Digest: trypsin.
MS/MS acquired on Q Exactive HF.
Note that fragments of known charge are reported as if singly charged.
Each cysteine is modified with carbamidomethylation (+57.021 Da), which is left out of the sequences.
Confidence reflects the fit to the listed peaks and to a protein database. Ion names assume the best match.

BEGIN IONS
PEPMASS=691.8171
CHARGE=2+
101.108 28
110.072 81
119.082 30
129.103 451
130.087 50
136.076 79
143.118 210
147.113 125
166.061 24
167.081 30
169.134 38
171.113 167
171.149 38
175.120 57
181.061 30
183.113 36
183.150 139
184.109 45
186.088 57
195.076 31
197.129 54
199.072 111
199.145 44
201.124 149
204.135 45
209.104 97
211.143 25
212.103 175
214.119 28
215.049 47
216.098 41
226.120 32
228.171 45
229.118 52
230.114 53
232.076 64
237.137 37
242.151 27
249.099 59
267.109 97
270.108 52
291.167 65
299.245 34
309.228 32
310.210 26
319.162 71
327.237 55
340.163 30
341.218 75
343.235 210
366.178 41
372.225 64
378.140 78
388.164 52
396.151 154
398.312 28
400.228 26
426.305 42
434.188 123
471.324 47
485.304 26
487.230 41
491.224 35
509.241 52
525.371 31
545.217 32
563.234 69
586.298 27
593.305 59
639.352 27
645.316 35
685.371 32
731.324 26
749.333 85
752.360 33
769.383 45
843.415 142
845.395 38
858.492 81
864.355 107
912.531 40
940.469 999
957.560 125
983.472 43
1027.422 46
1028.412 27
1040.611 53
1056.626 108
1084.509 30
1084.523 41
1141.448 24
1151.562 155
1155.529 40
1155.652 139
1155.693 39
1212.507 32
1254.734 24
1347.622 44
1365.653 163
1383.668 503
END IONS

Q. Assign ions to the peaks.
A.
* 175.12 = y1 +R
* 400.23 = y3 +PQ
* 645.32 = y6 +GGM
* 843.42 = y8 +PT
* 940.47 = y9 +P
* 1151.56 = y11 +PN
* 232.08 = b2 +AC

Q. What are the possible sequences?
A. ACPNPPTGGMPQR (probable)

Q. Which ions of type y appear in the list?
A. y1, y3, y6, y8, y9 and y11.

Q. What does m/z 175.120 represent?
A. The ion observed at m/z 175.120 is y1. It represents the last residue (R), charge 1+.

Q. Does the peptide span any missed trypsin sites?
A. There are none.